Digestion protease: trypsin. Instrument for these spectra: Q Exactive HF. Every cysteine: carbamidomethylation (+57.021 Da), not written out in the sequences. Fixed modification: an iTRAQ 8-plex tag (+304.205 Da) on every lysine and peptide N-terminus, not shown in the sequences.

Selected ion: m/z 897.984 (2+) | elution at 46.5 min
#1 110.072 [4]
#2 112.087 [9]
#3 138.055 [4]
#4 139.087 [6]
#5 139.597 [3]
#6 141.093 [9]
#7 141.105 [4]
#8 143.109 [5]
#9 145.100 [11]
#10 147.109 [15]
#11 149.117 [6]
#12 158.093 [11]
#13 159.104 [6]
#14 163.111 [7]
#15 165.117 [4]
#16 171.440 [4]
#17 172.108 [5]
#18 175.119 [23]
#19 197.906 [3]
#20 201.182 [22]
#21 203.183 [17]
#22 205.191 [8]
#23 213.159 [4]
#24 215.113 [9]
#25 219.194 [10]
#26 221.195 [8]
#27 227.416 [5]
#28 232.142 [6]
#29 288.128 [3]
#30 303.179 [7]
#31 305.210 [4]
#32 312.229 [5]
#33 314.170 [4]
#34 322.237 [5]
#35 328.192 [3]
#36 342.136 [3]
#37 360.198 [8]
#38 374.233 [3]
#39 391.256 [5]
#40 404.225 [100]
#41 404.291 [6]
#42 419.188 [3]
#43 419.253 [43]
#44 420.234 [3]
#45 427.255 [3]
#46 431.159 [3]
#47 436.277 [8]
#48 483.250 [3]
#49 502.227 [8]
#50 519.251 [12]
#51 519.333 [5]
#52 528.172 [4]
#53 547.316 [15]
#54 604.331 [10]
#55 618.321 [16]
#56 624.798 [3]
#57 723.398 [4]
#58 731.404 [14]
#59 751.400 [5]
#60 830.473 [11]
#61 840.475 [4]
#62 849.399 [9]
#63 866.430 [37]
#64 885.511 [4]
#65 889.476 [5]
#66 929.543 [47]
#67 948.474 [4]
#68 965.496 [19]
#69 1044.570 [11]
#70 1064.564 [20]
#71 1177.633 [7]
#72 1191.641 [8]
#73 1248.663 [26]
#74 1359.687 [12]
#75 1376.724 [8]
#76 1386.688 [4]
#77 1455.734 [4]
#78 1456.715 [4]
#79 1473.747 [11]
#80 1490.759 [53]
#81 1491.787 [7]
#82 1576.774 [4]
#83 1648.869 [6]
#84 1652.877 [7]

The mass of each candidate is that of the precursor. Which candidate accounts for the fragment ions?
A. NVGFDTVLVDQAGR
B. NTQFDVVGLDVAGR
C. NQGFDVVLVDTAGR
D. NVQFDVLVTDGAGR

C
The number of matched b and y ions is 5 for A, 6 for B, 21 for C and 6 for D.

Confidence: near certain
Labelled peaks:
y1+	175.12
y2+	232.14
y3+	303.18
y4+	404.23
y5+	519.25
y6+	618.32
y7+	731.40
y8+	830.47
y9+	929.54
y10+	1044.57
y11+	1191.64
y12+	1248.66
y13+	1376.72
b1+	419.25
b2+	547.32
b3+	604.33
b4+	751.40
b5+	866.43
b6+	965.50
b7+	1064.56
b8+	1177.63
y1-NH3+	158.09
y2-NH3+	215.11
y5-NH3+	502.23
y13-NH3+	1359.69
b5-NH3+	849.40
b6-NH3+	948.47
a1+	391.26
parent-NH3++	889.48
int VL	213.16
int VVL	312.23
int DVV	314.17
int DVVL	427.26
R-NH3 immonium	112.09
whole tag	305.21